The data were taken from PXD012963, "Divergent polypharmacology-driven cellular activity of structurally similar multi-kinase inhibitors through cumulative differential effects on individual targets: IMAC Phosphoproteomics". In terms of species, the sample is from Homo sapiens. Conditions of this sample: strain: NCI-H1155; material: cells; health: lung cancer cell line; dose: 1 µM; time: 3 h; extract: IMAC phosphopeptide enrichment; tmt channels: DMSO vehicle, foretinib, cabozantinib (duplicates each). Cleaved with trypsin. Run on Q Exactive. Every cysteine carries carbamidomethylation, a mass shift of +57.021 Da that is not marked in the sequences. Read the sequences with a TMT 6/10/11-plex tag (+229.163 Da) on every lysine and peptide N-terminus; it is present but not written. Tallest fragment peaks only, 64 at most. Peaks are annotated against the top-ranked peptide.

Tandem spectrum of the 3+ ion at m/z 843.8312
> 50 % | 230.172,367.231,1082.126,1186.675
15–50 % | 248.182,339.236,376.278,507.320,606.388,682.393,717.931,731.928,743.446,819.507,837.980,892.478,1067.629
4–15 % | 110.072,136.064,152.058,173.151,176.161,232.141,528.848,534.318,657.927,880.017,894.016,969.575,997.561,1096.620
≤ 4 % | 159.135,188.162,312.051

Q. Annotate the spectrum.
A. y1 376.278 | y2 507.320 | y3 606.388 | y4 743.446 | y7 1067.629 | y7^2 534.318 | y10^2 819.507 | y15^2 1082.126 | b1 367.231 | b6 892.478 | b8^2 682.393 | b9^2 731.928 | b12^2 894.016 | a1 339.236 | imm H 110.072 | intact tag 230.172

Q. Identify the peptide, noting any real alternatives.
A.
1) HPELADKNVPNLHVMK (prob. 0.99)

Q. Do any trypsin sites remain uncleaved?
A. The number of missed sites is 1: after K7.

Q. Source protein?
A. Putative ribosomal protein eS10-like (RPS10P5, Q9NQ39), residues 32 to 47 (shared; other genes: 1).

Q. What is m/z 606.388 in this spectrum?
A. It is y3 at m/z 606.388: the last 3 residues (VMK), charge 1+.